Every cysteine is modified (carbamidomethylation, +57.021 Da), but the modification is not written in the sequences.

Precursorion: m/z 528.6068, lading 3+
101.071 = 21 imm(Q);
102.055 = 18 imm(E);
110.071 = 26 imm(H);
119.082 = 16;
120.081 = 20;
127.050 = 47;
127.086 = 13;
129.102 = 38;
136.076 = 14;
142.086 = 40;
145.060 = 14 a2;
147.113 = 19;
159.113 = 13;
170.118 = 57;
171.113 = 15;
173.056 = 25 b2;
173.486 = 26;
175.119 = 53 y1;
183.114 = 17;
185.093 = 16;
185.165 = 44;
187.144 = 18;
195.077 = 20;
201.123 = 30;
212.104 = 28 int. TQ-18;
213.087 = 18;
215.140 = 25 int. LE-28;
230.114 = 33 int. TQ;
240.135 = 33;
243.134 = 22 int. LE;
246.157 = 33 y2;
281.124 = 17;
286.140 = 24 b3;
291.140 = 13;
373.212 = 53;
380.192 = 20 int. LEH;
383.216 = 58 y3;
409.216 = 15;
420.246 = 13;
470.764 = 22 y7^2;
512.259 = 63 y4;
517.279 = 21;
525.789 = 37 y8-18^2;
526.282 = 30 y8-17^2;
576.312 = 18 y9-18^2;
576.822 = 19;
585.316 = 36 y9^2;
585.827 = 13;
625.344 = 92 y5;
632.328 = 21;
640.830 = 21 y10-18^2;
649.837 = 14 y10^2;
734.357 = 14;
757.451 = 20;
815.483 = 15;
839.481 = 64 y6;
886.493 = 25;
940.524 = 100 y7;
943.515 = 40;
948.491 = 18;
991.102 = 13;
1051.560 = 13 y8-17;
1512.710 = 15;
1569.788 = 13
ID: GDLETQTK(hib)LEHAR
Confidence: strong, 90%
Could also be: none found
Modifications: hydroxyisobutyrylation on K8
Calculated monoisotopic mass: 1582.7951 Da
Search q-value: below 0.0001
From protein: CAP-GLY domain containing linker protein 1 (Clip1, D3Z2Z1)
Protein positions: 452-464
Precursor neutral mass: 1582.799 Da

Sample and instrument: The sample was prepared from Mus musculus. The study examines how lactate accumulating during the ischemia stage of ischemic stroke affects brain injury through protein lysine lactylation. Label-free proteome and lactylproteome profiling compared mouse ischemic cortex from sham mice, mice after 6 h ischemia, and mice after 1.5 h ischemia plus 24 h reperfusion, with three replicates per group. Digestion enzyme: trypsin. Acquisition: HCD on Q Exactive Plus.